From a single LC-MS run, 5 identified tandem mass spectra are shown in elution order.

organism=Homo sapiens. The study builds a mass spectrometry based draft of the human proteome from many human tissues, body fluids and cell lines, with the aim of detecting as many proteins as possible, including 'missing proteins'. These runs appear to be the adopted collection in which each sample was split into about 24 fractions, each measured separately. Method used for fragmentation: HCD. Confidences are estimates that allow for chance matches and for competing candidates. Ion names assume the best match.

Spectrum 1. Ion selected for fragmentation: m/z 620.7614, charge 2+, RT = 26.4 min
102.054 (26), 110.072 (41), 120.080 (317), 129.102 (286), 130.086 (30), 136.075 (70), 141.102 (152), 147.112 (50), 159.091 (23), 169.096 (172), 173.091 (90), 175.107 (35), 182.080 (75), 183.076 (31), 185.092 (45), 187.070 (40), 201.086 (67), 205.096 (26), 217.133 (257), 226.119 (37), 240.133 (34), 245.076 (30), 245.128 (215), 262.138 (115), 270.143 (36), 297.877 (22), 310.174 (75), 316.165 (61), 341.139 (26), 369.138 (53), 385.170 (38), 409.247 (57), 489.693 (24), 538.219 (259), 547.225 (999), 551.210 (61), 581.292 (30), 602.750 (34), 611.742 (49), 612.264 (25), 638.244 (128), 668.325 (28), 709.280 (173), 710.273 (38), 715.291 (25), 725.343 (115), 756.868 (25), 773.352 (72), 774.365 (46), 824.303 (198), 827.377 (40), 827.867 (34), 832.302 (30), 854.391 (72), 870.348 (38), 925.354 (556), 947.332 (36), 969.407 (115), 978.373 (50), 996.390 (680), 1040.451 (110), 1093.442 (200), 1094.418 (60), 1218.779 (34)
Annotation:
y1+ +K	147.112
y2+ +D	262.138
y4+ +C[Carbamidomethyl]E	551.210
y5+ +S	638.244
y6+ +A	709.280
y7+ +D	824.303
y8+ +T	925.354
y9+ +A	996.390
y10+ +P	1093.442
y10++	547.225
b2+ +FP	245.128
b3+ +A	316.165
y1-H2O+	129.102
y1-NH3+	130.086
y9-H2O+	978.373
y9-H2O++	489.693
y10-H2O++	538.219
a2+	217.133
internal-PA-CO	141.102
internal-PA	169.096
internal-AT	173.091
internal-DA	187.070
internal-ED	245.076
internal-PAT	270.143
internal-PATD	385.170
immonium E	102.054
immonium F	120.080
Suggested sequence: FPATDASC[Carbamidomethyl]EDK
Posterior probability: 99%
Formula: C51H77N13O21S
Explained intensity: 75%
Observed mass: 1239.508 Da

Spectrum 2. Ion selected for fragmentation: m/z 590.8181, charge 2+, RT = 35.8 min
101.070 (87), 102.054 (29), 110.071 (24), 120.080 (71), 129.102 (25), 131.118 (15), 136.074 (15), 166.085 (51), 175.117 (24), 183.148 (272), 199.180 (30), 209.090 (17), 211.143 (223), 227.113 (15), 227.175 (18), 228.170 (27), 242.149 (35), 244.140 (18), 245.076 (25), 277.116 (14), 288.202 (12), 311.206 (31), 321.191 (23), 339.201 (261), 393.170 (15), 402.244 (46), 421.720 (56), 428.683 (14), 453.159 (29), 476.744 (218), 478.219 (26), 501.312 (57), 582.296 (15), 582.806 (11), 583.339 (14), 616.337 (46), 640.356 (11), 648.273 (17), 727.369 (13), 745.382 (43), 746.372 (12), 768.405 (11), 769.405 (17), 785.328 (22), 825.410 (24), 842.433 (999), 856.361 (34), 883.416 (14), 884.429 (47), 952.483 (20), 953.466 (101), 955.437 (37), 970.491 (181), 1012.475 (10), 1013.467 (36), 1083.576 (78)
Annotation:
y1+ +R	175.117
y2+ +L	288.202
y3+ +N	402.244
y4+ +V	501.312
y5+ +D	616.337
y6+ +E	745.382
y7+ +P	842.433
y7++	421.720
y8+ +Q	970.491
y9+ +L	1083.576
b2+ +PL	211.143
b3+ +Q	339.201
y6-H2O+	727.369
y7-NH3+	825.410
y8-H2O+	952.483
y8-NH3+	953.466
y8-H2O++	476.744
b3-H2O+	321.191
a2+	183.148
a3+	311.206
internal-LQ	242.149
internal-ED	245.076
immonium Q	101.070
immonium E	102.054
Suggested sequence: PLQPEDVNLR
Posterior probability: 99%
Formula: C51H85N15O17
Explained intensity: 80%
Observed mass: 1179.622 Da

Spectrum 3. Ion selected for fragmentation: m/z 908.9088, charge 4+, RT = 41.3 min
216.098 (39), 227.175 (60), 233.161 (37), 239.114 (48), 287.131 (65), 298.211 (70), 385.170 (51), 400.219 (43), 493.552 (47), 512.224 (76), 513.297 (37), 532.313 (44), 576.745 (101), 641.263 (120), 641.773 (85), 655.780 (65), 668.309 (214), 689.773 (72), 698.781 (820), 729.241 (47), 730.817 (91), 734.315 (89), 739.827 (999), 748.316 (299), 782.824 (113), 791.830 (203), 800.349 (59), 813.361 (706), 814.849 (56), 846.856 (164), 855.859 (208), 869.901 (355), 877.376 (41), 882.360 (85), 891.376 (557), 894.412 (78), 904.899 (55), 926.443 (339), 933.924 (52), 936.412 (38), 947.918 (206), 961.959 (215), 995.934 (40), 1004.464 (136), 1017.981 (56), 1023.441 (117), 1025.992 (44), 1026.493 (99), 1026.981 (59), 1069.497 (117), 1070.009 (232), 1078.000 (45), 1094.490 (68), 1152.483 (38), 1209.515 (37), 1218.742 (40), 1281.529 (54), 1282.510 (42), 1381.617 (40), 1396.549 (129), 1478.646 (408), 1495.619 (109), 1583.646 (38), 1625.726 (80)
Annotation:
y5+	532.313
y8+ +C[Carbamidomethyl]ED	936.412
y10+ +AS	1094.490
y11+ +D	1209.515
y12++ +T	655.780
y14+ +PA	1478.646
y14++	739.827
y14+++	493.552
y15+ +F	1625.726
y15++	813.361
y16++ +L	869.901
y17++ +I	926.443
y18++ +A	961.959
y19++ +Q	1025.992
y20++ +S	1069.497
b2+ +TH	239.114
b6+	668.309
b8+ +PE	894.412
b9+ +E	1023.441
b9++	512.224
b10+ +E	1152.483
b10++	576.745
b11+ +E	1281.529
b11++	641.263
b12+ +D	1396.549
b12++	698.781
b13+ +V	1495.619
b13++	748.316
b14++ +S	791.830
b15++ +Q	855.859
b16++ +A	891.376
b17++ +I	947.918
b18++ +L	1004.464
b19++ +F	1078.000
y14-H2O++	730.817
b8-NH3+	877.376
b12-H2O++	689.773
b14-H2O++	782.824
b15-H2O++	846.856
b16-H2O++	882.360
b18-NH3++	995.934
internal-SQ	216.098
internal-IL	227.175
internal-SQA	287.131
internal-AIL	298.211
internal-PATD	385.170
internal-SQAI	400.219
y19++ isotope	1026.493
Suggested sequence: THRGSEPEEEEDVSQAILFPATDASC[Carbamidomethyl]EDKSAAR
Posterior probability: 90%
Formula: C149H234N44O60S
Explained intensity: 89%
Observed mass: 3631.606 Da

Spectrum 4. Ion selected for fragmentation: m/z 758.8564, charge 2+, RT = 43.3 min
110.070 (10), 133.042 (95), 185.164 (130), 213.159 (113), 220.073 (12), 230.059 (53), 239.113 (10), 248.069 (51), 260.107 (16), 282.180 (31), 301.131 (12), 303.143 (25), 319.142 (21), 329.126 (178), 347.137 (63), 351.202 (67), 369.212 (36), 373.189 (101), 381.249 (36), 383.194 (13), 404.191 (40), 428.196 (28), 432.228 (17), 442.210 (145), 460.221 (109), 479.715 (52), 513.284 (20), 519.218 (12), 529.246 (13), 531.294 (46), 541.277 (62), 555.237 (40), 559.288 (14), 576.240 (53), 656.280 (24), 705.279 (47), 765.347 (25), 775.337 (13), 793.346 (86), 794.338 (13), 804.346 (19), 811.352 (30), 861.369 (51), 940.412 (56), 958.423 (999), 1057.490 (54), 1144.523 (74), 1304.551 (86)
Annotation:
y2+ +HF	303.143
y3+ +T	404.191
y4+ +D	519.218
y5+ +G	576.240
y6+ +E	705.279
y7+ +V	804.346
y8+ +G	861.369
y9+ +P	958.423
y9++	479.715
y10+ +V	1057.490
y10++	529.246
y11+ +S	1144.523
y12+ +C[Carbamidomethyl]	1304.551
b2+ +LV	213.159
b3+ +C[Carbamidomethyl]	373.189
b4+ +S	460.221
b5+ +V	559.288
y9-H2O+	940.412
b4-H2O+	442.210
b5-H2O+	541.277
a2+	185.164
a4+	432.228
a5+	531.294
internal-C[Carbamidomethyl]S-CO	220.073
internal-C[Carbamidomethyl]S-H2O	230.059
internal-TH	239.113
internal-C[Carbamidomethyl]S	248.069
internal-VC[Carbamidomethyl]	260.107
internal-VC[Carbamidomethyl]S-H2O	329.126
internal-VC[Carbamidomethyl]S	347.137
internal-PGVEGD	555.237
immonium H	110.070
immonium C(cam)	133.042
Suggested sequence: LVC[Carbamidomethyl]SVPGVEGDTHF
Posterior probability: 99%
Formula: C66H101N17O22S
Explained intensity: 86%
Observed mass: 1515.698 Da

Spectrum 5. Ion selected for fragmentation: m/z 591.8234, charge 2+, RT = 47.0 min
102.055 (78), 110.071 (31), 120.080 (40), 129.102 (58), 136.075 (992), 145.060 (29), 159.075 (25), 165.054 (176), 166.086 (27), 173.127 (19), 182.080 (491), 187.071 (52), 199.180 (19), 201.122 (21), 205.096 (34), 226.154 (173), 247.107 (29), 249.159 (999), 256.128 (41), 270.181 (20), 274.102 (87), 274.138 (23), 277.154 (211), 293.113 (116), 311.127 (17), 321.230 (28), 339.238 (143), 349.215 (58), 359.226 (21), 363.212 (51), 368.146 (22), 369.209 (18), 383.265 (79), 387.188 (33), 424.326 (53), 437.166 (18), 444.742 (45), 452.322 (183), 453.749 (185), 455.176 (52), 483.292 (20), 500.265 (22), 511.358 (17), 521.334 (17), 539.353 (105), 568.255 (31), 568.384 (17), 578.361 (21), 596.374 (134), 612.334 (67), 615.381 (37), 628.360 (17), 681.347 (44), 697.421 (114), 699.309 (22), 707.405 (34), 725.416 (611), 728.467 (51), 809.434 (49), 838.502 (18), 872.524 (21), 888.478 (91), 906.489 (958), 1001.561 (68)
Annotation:
y1+ +Y	182.080
y2+ +E	311.127
y3+ +G	368.146
y4+ +S	455.176
y5+ +I	568.255
y6+ +L	681.347
y7+ +K	809.434
y8+ +P	906.489
y8++	453.749
b2+ +YL	277.154
b5+ +PKL	615.381
b6+ +I	728.467
b8+ +SG	872.524
b9+ +E	1001.561
y2-H2O+	293.113
y4-H2O+	437.166
y8-H2O+	888.478
y8-H2O++	444.742
a2+	249.159
internal-SG	145.060
internal-GE-CO	159.075
internal-IS-CO	173.127
internal-GE	187.071
internal-IS	201.122
internal-PK	226.154
internal-SGE	274.102
internal-LPK	339.238
internal-ISGE	387.188
internal-LPKL	452.322
internal-PKLIS	539.353
internal-PKLISG	596.374
immonium E	102.055
immonium Y	136.075
Suggested sequence: YLPKLISGEY
Posterior probability: 99%
Formula: C57H87N11O16
Explained intensity: 76%
Observed mass: 1181.632 Da